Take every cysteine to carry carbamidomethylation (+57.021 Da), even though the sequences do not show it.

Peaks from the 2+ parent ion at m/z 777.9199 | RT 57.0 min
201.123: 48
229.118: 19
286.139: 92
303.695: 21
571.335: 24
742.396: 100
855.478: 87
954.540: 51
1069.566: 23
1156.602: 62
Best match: DLGLSDVLGNPWLR, 0.99
Mods: none
Calculated mass: 1553.8202 Da
Mass error: +3.2 ppm
Explained intensity: 96%
Bond coverage: 8 of 13
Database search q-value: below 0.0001
Protein match: Dipeptide/oligopeptide/nickel ABC transporter permease (RAM_41240, A0A9R0P5N1)
Location: 169-182
Protein's organism: Amycolatopsis mediterranei
Neutral mass: 1553.825 Da
What each peak is:
ion	m/z
y4	571.34
y6	742.40
y7	855.48
y8	954.54
y9	1069.57
y10	1156.60
b2	229.12
b3	286.14
a2	201.12

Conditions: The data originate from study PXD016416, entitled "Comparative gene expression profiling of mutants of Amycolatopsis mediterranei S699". Biological source: Amycolatopsis mediterranei S699. Recorded for this sample: material: cells. For digestion, trypsin was used. Data acquired on Q Exactive.